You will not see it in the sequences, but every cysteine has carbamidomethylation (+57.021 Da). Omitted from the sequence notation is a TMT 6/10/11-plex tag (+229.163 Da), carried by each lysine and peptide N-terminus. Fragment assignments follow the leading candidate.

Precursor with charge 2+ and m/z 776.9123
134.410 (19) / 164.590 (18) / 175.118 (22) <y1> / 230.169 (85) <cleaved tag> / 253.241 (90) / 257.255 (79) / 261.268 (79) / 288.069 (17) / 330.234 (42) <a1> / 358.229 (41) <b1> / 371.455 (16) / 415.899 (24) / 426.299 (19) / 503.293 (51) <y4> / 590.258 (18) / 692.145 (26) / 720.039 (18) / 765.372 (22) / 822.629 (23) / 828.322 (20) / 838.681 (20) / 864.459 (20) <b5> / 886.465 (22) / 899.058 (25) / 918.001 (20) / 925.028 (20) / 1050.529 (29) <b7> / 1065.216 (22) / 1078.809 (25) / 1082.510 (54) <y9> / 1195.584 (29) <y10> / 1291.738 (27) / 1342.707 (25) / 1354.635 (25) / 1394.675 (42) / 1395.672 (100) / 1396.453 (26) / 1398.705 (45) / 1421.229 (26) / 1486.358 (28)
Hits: {"QLYETADTNLR": "99%"}
Modified residues: only the fixed ones | Elemental formula: C64[13C]4H110N17[15N]O23 | Precursor mass error: +0.3 ppm | Explained intensity: 27% | Bond coverage: 5 of 10 | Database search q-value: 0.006 | Organism: Mytilus galloprovincialis

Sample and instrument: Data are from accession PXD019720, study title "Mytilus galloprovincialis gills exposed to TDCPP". Organism: Mytilus galloprovincialis. The protein sample was treated with trypsin for digestion. Data acquired on LTQ Orbitrap Elite.